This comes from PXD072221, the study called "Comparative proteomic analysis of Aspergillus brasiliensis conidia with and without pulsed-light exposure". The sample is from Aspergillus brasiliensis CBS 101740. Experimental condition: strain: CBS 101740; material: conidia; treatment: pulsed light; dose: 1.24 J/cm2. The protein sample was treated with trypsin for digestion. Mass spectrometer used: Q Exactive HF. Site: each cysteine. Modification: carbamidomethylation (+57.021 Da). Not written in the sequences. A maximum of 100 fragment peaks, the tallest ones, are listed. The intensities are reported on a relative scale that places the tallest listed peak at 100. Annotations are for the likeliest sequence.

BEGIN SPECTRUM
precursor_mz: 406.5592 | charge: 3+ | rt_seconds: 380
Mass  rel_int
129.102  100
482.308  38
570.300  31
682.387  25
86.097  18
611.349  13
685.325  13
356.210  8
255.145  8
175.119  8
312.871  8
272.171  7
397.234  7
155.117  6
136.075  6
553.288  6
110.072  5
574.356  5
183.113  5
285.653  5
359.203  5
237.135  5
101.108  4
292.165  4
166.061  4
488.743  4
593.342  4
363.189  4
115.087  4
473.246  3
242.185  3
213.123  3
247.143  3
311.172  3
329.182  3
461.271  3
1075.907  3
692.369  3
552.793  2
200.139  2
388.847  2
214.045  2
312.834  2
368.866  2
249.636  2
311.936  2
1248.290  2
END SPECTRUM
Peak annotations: y1 +R 175.119; y2 +P 272.171; y3 +S 359.203; y4 +N 473.246; y5 +P 570.300; y5 2+ 285.653; y6 +D 685.325; y8 2+ +YK 488.743; y9 2+ +K 552.793; y9 3+ 368.866; b2 +LK 242.185; y2-NH3 255.145; L/I immonium 86.097; K immonium 101.108; Y immonium 136.075
Proposed peptide: LKYKDPNSPR, 0.99
PTMs: none; Elemental formula: C54H88N16O16; Monoisotopic mass: 1216.6564 Da; Precursor error: -0.5 ppm; Intensity explained: 30%; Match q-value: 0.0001; Source protein: Sphingolipid long chain base-responsive protein PIL1 (ASPBRDRAFT_673367, A0A1L9UMG1); Location: 157-166; Organism: Aspergillus brasiliensis; Precursor neutral mass: 1216.656 Da